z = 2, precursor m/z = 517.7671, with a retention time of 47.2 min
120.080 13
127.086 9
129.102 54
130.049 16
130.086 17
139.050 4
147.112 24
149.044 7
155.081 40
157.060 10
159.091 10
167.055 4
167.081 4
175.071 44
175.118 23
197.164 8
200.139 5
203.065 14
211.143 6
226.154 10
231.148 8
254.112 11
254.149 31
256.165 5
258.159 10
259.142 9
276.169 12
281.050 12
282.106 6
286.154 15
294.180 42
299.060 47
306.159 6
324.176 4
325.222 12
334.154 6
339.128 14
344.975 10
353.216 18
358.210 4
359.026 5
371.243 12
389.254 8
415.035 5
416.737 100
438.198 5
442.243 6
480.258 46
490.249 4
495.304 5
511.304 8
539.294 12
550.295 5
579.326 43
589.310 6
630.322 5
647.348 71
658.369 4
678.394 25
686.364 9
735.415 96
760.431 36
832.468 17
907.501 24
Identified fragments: y1 at 147.112, y2 at 294.180, y3 at 480.258, y4 at 579.326, y5 at 678.394, y6 at 735.415, y7 at 832.468, y7++ at 416.737, b2 at 203.065, y1-H2O at 129.102, y1-NH3 at 130.086, y2-H2O at 276.169, b3-H2O at 282.106, b4-H2O at 339.128, b5-H2O at 438.198, a2 at 175.071, internal PG-CO at 127.086, internal PG at 155.081, internal PGV at 254.149, internal GVV at 256.165, internal VW-CO at 258.159, internal VW at 286.154, internal WF-CO at 306.159, internal WF at 334.154, internal PGVV at 353.216, internal GVVW at 442.243, internal PGVVW at 539.294, internal PGVVWF at 686.364, immonium F at 120.080, immonium W at 159.091
Candidate peptides: {"DSPGVVWFK": "99%"}
PTMs: none; Molecular formula: C50H71N11O13; Error: -3.5 ppm; Measured neutral mass: 1033.520 Da

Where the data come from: Source organism: Homo sapiens. Tandem mass spectra were obtained by HCD.